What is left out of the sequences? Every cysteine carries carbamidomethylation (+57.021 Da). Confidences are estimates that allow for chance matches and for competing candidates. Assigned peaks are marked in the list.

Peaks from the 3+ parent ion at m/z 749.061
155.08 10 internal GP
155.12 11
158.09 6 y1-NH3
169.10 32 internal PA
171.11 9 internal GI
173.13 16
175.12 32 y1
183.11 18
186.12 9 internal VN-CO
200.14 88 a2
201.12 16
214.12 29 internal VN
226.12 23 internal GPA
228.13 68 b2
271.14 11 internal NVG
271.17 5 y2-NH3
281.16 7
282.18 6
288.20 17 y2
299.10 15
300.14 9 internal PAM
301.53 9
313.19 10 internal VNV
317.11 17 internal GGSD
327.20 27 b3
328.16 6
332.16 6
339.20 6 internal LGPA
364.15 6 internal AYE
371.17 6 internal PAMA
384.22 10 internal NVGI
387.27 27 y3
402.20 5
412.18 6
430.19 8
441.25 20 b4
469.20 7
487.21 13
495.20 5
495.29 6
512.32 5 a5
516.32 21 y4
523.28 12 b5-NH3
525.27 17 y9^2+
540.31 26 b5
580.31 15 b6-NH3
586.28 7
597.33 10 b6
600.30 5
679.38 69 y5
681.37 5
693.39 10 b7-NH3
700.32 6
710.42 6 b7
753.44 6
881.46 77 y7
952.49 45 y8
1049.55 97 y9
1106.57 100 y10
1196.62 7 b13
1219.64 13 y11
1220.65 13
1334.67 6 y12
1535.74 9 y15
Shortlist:
#1 NIVNVGIGGSDLGPAMAYEVLR 0.99
Mods: none
Molecular formula: C98H161N27O31S
Bond coverage: 17 of 21
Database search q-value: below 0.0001
Precursor neutral mass: 2244.161 Da
Order not shown by the fragments: N1-I2, G8-S10, M16-A17

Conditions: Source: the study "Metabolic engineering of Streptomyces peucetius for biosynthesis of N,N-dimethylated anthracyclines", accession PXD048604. Derived from Streptomyces peucetius subsp. caesius. Enzyme: trypsin. MS instrument: Q Exactive HF | fragmentation: HCD.